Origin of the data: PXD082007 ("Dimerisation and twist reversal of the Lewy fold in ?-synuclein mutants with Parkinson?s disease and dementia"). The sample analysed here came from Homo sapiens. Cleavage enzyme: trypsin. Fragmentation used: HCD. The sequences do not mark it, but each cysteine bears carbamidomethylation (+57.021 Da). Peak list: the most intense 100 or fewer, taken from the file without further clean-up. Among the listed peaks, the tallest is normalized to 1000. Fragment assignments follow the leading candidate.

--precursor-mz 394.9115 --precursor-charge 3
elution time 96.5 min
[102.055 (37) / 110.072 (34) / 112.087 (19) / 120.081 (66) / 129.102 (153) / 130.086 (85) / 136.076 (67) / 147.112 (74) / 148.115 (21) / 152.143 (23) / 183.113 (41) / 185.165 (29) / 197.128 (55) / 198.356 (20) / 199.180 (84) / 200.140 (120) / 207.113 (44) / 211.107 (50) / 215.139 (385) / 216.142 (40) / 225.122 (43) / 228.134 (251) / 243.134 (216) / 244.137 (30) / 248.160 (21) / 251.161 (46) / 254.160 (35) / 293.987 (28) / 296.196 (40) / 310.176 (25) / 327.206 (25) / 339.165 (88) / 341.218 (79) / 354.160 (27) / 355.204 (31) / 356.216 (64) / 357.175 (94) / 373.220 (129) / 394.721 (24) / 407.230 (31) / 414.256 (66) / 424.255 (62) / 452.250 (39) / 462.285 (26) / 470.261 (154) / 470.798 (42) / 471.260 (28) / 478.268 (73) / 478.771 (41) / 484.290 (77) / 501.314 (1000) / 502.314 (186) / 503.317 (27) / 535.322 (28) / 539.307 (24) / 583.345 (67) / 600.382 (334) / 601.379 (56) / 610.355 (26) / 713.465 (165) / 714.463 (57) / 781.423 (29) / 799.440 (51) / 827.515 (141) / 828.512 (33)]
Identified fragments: [(147.112, "y1 +K"), (248.160, "y2 +T"), (501.314, "y4 +PR"), (251.161, "y4++"), (600.382, "y5 +V"), (713.465, "y6 +I"), (827.515, "y7 +N"), (414.256, "y7++"), (470.798, "y8++ +L"), (535.322, "y9++ +E"), (243.134, "b2 +LE"), (356.216, "b3 +L"), (470.261, "b4 +N"), (583.345, "b5 +I"), (129.102, "y1-H2O"), (130.086, "y1-NH3"), (484.290, "y4-NH3"), (462.285, "y8-NH3++"), (225.122, "b2-H2O"), (452.250, "b4-H2O"), (215.139, "a2"), (197.128, "int(VP)"), (200.140, "int(LN-CO)"), (228.134, "int(LN)"), (254.160, "int(PR)"), (339.165, "int(ELN-H2O)"), (341.218, "int(LNI)"), (357.175, "int(ELN)"), (424.255, "int(NIVP)"), (102.055, "imm(E)"), (112.087, "imm(R-NH3)"), (148.115, "y1 M+1"), (216.142, "a2 M+1"), (244.137, "b2 M+1"), (471.260, "b4 M+1"), (502.314, "y4 M+1"), (503.317, "y4 M+2"), (714.463, "y6 M+1"), (828.512, "y7 M+1")]
ID: LELNIVPRTK
Estimated probability: 99%
Intensity explained: 80%
Bonds covered: 8 of 9
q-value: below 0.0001
Source protein: Phosphatidylinositol 4-kinase type 2-alpha (PI4K2A, Q9BTU6)
Position in protein: 203-212
Precursor neutral mass: 1181.713 Da